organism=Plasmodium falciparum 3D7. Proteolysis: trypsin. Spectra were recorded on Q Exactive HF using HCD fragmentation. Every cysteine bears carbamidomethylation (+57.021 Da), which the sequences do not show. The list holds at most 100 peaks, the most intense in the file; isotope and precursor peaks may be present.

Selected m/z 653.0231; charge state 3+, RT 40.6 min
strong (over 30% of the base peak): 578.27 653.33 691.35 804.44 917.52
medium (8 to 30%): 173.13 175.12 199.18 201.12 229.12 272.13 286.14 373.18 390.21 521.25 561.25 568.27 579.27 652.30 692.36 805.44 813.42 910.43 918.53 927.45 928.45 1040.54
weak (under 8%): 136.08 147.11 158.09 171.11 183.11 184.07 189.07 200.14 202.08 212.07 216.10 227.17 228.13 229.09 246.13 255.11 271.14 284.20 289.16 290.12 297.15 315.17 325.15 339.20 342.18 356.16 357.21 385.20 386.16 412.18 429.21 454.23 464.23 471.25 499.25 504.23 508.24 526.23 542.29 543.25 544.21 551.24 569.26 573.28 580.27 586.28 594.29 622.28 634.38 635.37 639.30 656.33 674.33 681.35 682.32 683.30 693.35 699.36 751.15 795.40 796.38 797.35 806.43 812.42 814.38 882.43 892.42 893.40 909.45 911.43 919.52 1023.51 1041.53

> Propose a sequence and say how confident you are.
IDGVNSLNNILLIGMTNR (0.99)

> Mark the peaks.
y1-NH3 at 158.09, IG internal at 171.11, y1 at 175.12, NS-H2O internal at 184.07, GM internal at 189.07, IL-CO internal at 199.18, LN-CO internal at 200.14, a2 at 201.12, NS internal at 202.08, TN internal at 216.10, IL internal at 227.17, LN internal at 228.13, NN internal at 229.09, b2 at 229.12, GVN internal at 271.14, y2-NH3 at 272.13, LIG internal at 284.20, b3 at 286.14, y2 at 289.16, GMT internal at 290.12, NSL-H2O internal at 297.15, NSL internal at 315.17, LNN internal at 342.18, y3-NH3 at 373.18, y3 at 390.21, NSLN internal at 429.21, a5 at 471.25, b5 at 499.25, y4-NH3 at 504.23, y4 at 521.25, y5-NH3 at 561.25, b6-H2O at 568.27, b6-NH3 at 569.26, y5 at 578.27, y5 iso1 at 579.27, b6 at 586.28, y6-NH3 at 674.33, b7-H2O at 681.35, y6 at 691.35, y6 iso1 at 692.36, b8-H2O at 795.40, b8-NH3 at 796.38, y7 at 804.44, y7 iso1 at 805.44, b9-NH3 at 910.43, b9-NH3 iso1 at 911.43, y8 at 917.52, y8 iso1 at 918.53, b9 at 927.45, b9 iso1 at 928.45, b10-NH3 at 1023.51, b10 at 1040.54

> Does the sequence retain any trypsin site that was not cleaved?
There are none.

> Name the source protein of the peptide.
Vesicle-fusing ATPase (PF3D7_0303000, O77313), residues 393 to 410.